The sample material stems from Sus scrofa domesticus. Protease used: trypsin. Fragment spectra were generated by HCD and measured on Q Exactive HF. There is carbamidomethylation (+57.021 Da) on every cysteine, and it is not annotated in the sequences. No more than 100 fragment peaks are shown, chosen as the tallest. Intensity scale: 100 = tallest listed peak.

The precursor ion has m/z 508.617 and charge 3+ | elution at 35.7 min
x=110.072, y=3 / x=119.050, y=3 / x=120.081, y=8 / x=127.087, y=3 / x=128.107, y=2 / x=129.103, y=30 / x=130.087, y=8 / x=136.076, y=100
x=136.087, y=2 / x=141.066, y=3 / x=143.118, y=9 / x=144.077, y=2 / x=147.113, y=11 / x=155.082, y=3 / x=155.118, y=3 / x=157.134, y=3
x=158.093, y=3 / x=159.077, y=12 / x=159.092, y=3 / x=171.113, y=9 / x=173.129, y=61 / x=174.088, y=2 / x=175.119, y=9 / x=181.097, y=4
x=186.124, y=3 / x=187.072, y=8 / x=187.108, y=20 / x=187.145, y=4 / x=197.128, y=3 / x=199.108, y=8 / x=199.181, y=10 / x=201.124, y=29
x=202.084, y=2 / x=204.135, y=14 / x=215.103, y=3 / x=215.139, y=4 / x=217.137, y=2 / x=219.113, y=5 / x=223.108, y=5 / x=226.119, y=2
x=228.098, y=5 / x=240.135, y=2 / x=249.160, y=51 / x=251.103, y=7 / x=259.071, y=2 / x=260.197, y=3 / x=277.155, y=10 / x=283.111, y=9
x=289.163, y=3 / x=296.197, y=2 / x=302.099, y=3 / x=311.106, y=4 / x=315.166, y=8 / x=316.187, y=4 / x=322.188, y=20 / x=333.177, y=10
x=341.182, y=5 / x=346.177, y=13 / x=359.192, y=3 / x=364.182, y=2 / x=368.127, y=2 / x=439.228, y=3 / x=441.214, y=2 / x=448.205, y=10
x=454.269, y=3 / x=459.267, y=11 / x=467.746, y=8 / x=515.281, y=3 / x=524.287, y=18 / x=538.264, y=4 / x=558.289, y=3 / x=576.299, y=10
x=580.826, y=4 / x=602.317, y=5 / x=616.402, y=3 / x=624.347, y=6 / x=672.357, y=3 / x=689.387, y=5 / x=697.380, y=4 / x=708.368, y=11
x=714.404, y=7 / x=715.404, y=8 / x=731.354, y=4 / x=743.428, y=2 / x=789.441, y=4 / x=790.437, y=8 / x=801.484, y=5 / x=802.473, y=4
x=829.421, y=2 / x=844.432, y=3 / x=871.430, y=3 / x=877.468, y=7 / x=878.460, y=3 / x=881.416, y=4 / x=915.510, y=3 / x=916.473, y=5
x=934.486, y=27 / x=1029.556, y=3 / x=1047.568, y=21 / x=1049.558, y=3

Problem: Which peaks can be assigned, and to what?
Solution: 147.113 y1 +K; 204.135 y2 +G; 333.177 y3 +E; 448.205 y4 +D; 576.299 y5 +K; 689.387 y6 +L; 790.437 y7 +T; 877.468 y8 +S; 934.486 y9 +G; 467.746 y9 2+; 1047.568 y10 +L; 524.287 y10 2+; 580.826 y11 2+ +I; 624.347 y12 2+ +S; 277.155 b2 +LY; 129.103 y1-H2O; 130.087 y1-NH3; 186.124 y2-H2O; 187.108 y2-NH3; 315.166 y3-H2O; 558.289 y5-H2O; 672.357 y6-NH3; 916.473 y9-H2O; 1029.556 y10-H2O; 515.281 y10-H2O 2+; 346.177 b3-H2O; 249.160 a2; 143.118 LG-CO internal; 159.077 EG-CO internal; 171.113 LG internal; 173.129 SI-CO internal; 187.072 EG internal; 187.145 TL-CO internal; 197.128 TL-H2O internal; 201.124 SI internal; 215.139 TL internal; 223.108 YS-CO internal; 251.103 YS internal; 302.099 DEG internal; 359.192 LGST internal; 136.076 imm. Y

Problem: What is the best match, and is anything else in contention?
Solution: LYSILGSTLKDEGK
ID confidence: 0.99

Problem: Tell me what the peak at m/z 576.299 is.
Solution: The ion y5 accounts for m/z 576.299: the last 5 residues (KDEGK), charge 1+.